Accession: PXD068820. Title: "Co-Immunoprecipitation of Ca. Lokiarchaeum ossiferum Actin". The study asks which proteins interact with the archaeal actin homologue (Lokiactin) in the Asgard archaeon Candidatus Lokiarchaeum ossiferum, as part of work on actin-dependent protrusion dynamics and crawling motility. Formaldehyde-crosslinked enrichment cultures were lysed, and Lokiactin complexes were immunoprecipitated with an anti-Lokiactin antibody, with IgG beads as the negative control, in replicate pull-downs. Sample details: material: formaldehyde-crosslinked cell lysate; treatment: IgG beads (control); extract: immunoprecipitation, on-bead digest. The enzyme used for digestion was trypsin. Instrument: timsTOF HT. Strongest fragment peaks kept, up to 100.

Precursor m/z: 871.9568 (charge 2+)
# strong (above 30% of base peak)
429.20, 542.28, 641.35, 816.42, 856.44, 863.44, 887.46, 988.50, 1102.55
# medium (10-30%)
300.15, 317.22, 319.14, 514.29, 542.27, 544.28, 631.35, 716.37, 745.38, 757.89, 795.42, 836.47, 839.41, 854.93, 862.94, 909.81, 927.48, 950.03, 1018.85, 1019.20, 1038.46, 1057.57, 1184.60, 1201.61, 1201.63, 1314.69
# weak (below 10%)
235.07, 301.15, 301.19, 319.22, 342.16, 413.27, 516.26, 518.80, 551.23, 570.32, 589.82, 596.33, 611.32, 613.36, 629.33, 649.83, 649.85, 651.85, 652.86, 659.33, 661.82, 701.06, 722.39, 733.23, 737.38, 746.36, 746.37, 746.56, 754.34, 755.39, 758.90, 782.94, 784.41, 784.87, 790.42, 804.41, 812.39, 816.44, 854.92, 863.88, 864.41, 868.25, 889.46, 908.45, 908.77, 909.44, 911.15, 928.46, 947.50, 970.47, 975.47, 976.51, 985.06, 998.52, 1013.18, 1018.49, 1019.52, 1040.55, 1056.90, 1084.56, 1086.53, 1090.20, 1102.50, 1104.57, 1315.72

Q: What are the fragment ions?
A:
y3 +GIK	317.22
y6 +NEA	631.35
y7 +N	745.38
y8 +A	816.42
y9 +A	887.46
y10 +T	988.50
y11 +N	1102.55
y12 +V	1201.61
y13 +L	1314.69
y14++ +E	722.39
y15++ +A	757.89
b3 +DLA	300.15
b4 +E	429.20
b5 +L	542.28
b6 +V	641.35
b7 +N	755.39
b8 +T	856.44
b9 +A	927.48
b10 +A	998.52
y11-H2O	1084.56
y12-NH3	1184.60
b7-H2O	737.38
b8-NH3	839.41
a5	514.29
precursor-H2O++	862.94
precursor-NH3++	863.44

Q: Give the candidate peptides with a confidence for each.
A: DLAELVNTAANNEAGIK 0.99

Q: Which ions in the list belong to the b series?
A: b3, b4, b5, b6, b7, b8, b9 and b10.